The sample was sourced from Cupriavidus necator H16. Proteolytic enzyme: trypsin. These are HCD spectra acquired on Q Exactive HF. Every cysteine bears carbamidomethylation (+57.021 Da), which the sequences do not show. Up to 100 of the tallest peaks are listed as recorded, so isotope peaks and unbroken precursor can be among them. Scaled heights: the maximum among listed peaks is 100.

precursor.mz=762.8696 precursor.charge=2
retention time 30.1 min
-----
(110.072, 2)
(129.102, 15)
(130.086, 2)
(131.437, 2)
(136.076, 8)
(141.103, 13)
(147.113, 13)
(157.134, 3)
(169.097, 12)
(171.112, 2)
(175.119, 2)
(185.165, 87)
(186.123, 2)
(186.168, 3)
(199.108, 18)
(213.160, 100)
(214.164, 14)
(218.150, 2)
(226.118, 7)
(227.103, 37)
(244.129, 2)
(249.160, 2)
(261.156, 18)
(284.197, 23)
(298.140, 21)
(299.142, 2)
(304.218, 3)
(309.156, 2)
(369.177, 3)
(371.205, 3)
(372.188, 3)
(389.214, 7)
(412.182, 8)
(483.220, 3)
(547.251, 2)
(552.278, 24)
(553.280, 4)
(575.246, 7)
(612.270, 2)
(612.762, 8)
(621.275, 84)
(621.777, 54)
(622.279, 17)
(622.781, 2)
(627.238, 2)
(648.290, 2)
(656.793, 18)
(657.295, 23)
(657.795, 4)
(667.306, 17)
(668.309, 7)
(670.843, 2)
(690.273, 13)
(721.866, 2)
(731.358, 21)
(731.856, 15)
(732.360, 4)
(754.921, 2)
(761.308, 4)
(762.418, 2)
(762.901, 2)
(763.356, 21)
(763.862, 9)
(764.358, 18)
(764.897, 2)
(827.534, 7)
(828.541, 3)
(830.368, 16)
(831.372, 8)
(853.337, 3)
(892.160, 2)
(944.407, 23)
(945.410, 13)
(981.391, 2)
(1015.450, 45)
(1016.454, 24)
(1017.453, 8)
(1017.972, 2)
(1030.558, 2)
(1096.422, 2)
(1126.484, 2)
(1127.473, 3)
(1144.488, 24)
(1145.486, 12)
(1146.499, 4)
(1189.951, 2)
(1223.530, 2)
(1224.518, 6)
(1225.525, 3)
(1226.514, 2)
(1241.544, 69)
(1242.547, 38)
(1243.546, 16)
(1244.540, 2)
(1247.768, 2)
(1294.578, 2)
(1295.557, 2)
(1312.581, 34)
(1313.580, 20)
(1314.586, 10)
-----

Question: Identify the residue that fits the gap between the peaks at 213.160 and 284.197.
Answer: Taking the difference yields 71.037, in agreement with alanine (A), residue mass 71.037.

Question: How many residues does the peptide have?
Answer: Its length is 13 residues.

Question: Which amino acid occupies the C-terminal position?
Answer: Lysine, i.e. K.

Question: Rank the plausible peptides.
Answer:
#1 IVAPEANYDYQNK: very strong

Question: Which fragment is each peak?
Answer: 129.10 -> y1-H2O | 130.09 -> y1-NH3 | 136.08 -> Imm-Y | 141.10 -> int(AP-CO) | 147.11 -> y1 | 169.10 -> int(AP) | 171.11 -> int(VA) | 185.17 -> a2 | 186.17 -> a2 13C | 199.11 -> int(PE-CO) | 213.16 -> b2 | 214.16 -> b2 13C | 227.10 -> int(PE) | 244.13 -> y2-NH3 | 261.16 -> y2 | 284.20 -> b3 | 298.14 -> int(APE) | 299.14 -> int(APE) 13C | 369.18 -> int(APEA) | 371.21 -> y3-H2O | 372.19 -> y3-NH3 | 389.21 -> y3 | 412.18 -> int(PEAN) | 552.28 -> y4 | 553.28 -> y4 13C | 575.25 -> int(PEANY) | 612.27 -> y10-H2O^2 | 612.76 -> y10-NH3^2 | 621.28 -> y10^2 | 621.78 -> y10^2 13C | 622.28 -> y10^2 13C2 | 622.78 -> y10^2 13C3 | 656.79 -> y11^2 | 657.30 -> y11^2 13C | 657.80 -> y11^2 13C2 | 667.31 -> y5 | 668.31 -> y5 13C | 690.27 -> int(PEANYD) | 830.37 -> y6 | 831.37 -> y6 13C | 944.41 -> y7 | 945.41 -> y7 13C | 1015.45 -> y8 | 1016.45 -> y8 13C | 1017.45 -> y8 13C2 | 1126.48 -> y9-H2O | 1127.47 -> y9-NH3 | 1144.49 -> y9 | 1145.49 -> y9 13C | 1146.50 -> y9 13C2 | 1223.53 -> y10-H2O | 1224.52 -> y10-NH3 | 1225.53 -> y10-NH3 13C | 1241.54 -> y10 | 1242.55 -> y10 13C | 1243.55 -> y10 13C2 | 1244.54 -> y10 13C3 | 1294.58 -> y11-H2O | 1295.56 -> y11-NH3 | 1312.58 -> y11 | 1313.58 -> y11 13C | 1314.59 -> y11 13C2

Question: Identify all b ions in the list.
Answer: b2 and b3.

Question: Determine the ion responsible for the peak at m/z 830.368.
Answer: The signal at m/z 830.368 is annotated y6: the last 6 residues (YDYQNK), charge 1+.